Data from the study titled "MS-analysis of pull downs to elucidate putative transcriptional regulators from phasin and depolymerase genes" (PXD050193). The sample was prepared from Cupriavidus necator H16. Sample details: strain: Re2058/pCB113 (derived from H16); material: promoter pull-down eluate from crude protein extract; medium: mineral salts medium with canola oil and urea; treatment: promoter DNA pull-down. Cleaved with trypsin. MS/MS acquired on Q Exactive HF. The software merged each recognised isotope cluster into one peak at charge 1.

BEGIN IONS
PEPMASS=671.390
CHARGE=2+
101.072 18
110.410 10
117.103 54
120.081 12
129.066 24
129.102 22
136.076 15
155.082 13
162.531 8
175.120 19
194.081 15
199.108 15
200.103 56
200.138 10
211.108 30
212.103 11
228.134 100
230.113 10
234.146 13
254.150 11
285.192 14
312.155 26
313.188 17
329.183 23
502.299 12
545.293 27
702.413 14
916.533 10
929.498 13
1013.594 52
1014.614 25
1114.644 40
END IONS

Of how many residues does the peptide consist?
12 residues in total.

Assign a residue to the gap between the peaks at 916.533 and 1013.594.
It works out to 97.061, which fits proline (P) (residue mass 97.053).

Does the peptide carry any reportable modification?
No.

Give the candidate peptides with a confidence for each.
VQTPTLSIVVER [firm, 99%]

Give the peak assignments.
101.072 → imm(Q)
175.120 → y1
199.108 → int TP
200.138 → a2
211.108 → b2-17
212.103 → int QT-18
228.134 → b2
230.113 → int QT
312.155 → b3-17
329.183 → b3
502.299 → y4
702.413 → y6
916.533 → y8
1013.594 → y9
1114.644 → y10

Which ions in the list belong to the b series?
b2 and b3.

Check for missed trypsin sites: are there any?
None.

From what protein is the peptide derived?
DNA topoisomerase (topB, Q0K5G1), residues 196 to 207.